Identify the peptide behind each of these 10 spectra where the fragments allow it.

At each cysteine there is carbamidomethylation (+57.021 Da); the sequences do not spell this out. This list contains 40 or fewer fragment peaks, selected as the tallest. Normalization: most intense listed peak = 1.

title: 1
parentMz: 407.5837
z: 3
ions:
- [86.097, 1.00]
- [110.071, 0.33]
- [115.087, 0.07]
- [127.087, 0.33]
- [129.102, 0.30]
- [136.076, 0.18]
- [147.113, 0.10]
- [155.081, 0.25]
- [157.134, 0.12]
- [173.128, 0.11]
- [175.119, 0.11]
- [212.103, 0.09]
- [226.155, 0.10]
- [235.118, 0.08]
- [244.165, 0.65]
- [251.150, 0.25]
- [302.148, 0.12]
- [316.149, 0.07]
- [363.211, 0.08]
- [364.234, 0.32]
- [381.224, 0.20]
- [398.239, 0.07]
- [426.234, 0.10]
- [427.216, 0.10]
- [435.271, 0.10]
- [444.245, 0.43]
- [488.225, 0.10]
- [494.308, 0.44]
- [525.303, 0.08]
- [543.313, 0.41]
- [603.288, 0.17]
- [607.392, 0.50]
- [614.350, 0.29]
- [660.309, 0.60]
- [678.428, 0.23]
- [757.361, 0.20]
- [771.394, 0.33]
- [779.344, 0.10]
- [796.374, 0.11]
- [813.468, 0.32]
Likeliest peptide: RSILFKLSEK
ID confidence: 60%
Runners-up: none
Measured neutral mass: 1219.729 Da
Peaks accounted for: 86.097 L/I immonium; 129.102 y(1)-H2O; 147.113 y(1); 364.234 b(6)-H2O^2

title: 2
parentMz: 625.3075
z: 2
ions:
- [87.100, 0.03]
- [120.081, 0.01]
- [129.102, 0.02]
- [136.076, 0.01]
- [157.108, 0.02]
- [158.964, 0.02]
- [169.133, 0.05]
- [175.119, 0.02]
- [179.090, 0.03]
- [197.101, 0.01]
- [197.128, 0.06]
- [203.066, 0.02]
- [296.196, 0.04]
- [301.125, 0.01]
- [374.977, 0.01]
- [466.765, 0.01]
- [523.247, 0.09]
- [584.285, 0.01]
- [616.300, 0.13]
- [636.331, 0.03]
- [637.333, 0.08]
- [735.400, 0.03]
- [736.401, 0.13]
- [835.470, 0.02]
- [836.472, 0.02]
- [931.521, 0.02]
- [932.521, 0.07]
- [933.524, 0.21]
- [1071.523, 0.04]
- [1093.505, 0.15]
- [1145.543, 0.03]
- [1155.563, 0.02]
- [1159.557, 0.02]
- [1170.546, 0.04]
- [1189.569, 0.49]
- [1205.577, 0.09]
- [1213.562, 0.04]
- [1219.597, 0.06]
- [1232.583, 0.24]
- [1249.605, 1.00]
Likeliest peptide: no peptide assigned
Measured neutral mass: 1248.600 Da

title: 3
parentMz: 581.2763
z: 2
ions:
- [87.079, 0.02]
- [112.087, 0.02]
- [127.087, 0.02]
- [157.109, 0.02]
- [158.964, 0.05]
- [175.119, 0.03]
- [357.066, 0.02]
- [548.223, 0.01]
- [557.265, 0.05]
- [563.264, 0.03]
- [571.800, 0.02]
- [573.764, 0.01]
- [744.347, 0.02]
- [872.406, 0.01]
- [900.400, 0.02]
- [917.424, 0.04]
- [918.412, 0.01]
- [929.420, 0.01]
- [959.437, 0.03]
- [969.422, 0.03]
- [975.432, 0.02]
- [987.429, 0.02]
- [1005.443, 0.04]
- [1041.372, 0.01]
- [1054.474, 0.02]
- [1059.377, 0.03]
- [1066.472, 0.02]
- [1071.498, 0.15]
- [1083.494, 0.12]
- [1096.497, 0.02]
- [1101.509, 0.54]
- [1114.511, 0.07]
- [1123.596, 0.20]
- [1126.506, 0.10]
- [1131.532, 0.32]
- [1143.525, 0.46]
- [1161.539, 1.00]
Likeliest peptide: no peptide assigned
Measured neutral mass: 1160.538 Da

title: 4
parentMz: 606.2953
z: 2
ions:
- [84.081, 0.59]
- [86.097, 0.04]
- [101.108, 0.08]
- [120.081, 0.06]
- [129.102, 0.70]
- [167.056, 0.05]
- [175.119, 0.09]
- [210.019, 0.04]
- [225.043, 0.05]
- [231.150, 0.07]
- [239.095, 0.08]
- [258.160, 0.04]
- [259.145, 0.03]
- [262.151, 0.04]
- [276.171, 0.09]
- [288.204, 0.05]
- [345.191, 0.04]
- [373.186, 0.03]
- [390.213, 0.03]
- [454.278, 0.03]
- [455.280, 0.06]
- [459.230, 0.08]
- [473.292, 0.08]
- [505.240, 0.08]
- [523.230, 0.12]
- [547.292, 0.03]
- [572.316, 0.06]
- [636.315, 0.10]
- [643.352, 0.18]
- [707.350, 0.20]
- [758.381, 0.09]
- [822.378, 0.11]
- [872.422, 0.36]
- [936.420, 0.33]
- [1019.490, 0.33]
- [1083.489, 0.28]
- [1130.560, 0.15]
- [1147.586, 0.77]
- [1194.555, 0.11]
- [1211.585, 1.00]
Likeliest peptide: KFNDAINM[Oxidation]SR
ID confidence: 99%
Runners-up: none
Chemical formula: C50H82N16O17S; Precursor error: -0.3 ppm; Share of listed intensity explained: 66%; Bond coverage: 8 of 9; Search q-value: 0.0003; Measured neutral mass: 1210.576 Da; Order not fixed by the main ion series: N7-M8
Peaks accounted for: 84.081 K-NH3 immonium; 86.097 L/I immonium; 101.108 a(1); 120.081 F immonium; 175.119 y(1); 258.160 b(2)-H2O; 259.145 b(2)-NH3; 262.151 y(2); 276.171 b(2); 345.191 y(3)-CH4SO; 373.186 b(3)-NH3; 390.213 b(3); 459.230 y(4)-CH4SO; 505.240 b(4); 523.230 y(4); 572.316 y(5)-CH4SO; 636.315 y(5); 643.352 y(6)-CH4SO; 707.350 y(6); 758.381 y(7)-CH4SO; 822.378 y(7); 872.422 y(8)-CH4SO; 936.420 y(8); 1019.490 y(9)-CH4SO; 1083.489 y(9); 1211.585 p

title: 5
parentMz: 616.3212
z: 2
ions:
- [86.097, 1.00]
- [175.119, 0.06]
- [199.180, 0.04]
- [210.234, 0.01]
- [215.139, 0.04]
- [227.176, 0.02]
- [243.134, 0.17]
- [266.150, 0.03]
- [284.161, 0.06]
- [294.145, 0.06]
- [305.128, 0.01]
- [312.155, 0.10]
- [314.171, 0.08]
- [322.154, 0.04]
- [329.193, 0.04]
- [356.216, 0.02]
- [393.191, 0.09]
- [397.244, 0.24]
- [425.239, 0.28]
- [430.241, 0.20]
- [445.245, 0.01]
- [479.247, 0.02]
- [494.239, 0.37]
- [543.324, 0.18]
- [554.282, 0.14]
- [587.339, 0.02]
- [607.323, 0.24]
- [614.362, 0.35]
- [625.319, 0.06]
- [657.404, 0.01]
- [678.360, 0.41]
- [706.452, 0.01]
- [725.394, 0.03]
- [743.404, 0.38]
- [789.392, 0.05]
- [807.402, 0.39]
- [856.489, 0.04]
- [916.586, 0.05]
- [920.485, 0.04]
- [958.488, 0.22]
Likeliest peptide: [Gln->pyro-Glu]-QSIIEAITAM[Oxidation]R
ID confidence: 99%
Runners-up: none
Chemical formula: C52H90N14O18S; Precursor error: +0.0 ppm; Share of listed intensity explained: 92%; Bond coverage: 8 of 10; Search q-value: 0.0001; Measured neutral mass: 1230.628 Da; Order not fixed by the main ion series: Q1-I3
Peaks accounted for: 86.097 L/I immonium; 175.119 y(1); 199.180 internal II-CO; 215.139 internal IT; 227.176 internal II; 243.134 internal IE; 284.161 a(3); 294.145 b(3)-H2O; 305.128 y(2)-NH3; 312.155 b(3); 314.171 internal IEA; 322.154 y(2); 329.193 y(3)-CH4SO; 356.216 internal IIE; 393.191 y(3); 397.244 a(4); 425.239 b(4); 430.241 y(4)-CH4SO; 494.239 y(4); 543.324 y(5)-CH4SO; 554.282 b(5); 607.323 y(5); 614.362 y(6)-CH4SO; 625.319 b(6); 678.360 y(6); 743.404 y(7)-CH4SO; 789.392 y(7)-H2O; 807.402 y(7); 856.489 y(8)-CH4SO; 920.485 y(8)

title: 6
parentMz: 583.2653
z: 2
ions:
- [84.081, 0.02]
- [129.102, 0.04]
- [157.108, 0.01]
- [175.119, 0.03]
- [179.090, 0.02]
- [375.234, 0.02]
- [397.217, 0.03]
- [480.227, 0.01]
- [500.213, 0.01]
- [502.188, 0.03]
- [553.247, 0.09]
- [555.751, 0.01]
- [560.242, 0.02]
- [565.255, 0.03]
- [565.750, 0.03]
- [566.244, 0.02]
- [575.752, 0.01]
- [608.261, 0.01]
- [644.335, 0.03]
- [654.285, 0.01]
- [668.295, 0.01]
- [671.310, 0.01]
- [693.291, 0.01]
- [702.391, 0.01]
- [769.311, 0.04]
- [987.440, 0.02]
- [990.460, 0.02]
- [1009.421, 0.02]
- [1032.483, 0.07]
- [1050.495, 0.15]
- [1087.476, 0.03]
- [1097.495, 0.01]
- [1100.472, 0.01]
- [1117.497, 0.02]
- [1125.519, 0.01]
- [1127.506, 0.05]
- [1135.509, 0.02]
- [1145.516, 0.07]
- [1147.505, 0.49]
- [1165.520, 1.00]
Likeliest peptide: no reliable match
Measured neutral mass: 1164.516 Da

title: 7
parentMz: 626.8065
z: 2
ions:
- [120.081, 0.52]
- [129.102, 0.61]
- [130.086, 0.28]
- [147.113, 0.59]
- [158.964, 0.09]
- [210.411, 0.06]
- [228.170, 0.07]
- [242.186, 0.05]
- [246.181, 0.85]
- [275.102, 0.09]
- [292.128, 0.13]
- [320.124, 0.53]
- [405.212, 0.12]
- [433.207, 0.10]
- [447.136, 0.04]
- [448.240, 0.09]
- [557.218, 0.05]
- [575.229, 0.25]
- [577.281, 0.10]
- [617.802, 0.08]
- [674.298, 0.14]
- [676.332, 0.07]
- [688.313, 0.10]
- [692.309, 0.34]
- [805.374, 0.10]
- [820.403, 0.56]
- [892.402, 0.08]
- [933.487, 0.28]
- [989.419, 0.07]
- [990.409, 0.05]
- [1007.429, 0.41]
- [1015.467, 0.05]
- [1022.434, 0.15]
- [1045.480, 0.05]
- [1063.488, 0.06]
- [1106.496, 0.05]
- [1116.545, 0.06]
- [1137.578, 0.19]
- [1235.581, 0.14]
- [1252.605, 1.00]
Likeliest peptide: DMSIQEM[Oxidation]RVK
ID confidence: 30%
Runners-up: DM[Oxidation]SIQEMRVK 20%
Measured neutral mass: 1251.598 Da
Peaks accounted for for the leading candidate: 129.102 y(1)-H2O; 130.086 y(1)-NH3; 147.113 y(1); 228.170 y(2)-H2O; 246.181 y(2); 617.802 p-H2O^2; 989.419 b(8)-H2O; 990.409 b(8)-NH3; 1007.429 b(8); 1106.496 b(9); 1137.578 y(9); 1252.605 p

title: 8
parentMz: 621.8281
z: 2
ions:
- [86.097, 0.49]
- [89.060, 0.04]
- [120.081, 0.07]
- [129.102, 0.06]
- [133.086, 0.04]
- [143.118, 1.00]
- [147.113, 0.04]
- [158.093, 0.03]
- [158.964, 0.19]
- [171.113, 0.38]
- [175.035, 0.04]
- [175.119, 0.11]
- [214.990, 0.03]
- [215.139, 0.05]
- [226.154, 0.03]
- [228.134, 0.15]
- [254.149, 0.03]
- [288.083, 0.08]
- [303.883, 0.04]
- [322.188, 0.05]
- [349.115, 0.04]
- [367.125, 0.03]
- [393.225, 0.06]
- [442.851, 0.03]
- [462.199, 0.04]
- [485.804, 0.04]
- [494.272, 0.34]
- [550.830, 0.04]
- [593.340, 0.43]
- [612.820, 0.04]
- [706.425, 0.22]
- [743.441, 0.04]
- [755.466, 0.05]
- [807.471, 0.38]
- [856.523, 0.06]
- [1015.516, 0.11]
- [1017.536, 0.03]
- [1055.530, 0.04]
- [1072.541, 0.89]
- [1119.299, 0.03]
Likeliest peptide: unassigned
Measured neutral mass: 1241.642 Da

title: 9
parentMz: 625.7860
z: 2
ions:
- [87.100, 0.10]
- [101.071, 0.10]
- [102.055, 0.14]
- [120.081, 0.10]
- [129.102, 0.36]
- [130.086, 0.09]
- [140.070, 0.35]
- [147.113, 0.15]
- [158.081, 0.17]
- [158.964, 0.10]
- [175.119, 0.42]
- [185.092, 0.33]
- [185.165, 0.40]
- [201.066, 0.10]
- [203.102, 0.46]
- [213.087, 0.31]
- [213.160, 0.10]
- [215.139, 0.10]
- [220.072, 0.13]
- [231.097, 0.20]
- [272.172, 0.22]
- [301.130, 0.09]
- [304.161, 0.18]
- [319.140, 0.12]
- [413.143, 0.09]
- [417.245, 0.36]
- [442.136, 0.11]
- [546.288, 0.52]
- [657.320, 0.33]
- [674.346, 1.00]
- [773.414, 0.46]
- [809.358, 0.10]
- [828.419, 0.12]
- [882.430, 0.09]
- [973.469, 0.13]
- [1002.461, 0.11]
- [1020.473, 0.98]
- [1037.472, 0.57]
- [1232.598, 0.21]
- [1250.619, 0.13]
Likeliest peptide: not identified
Measured neutral mass: 1249.557 Da

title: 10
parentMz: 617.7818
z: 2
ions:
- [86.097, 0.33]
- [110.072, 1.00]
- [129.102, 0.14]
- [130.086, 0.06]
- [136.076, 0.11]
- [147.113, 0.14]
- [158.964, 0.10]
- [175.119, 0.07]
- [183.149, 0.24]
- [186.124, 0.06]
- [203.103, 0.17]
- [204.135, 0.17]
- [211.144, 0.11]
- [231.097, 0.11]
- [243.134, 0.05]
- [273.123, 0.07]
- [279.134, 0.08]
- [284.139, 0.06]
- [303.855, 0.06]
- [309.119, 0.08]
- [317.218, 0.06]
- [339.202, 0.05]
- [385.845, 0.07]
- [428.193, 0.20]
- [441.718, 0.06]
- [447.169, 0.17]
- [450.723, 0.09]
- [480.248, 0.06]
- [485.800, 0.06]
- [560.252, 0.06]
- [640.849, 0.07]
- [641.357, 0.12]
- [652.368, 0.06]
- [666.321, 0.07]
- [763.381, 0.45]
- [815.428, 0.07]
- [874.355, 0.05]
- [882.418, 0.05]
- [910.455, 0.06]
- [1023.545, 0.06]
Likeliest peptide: unassigned
Measured neutral mass: 1233.549 Da

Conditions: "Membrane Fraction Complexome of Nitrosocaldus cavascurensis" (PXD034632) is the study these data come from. The sample was sourced from Candidatus Nitrosocaldus cavascurensis. Protease for the digest: trypsin. Run on Q Exactive HF. Processing: isotope clusters collapsed and converted to charge 1; other peaks left as measured.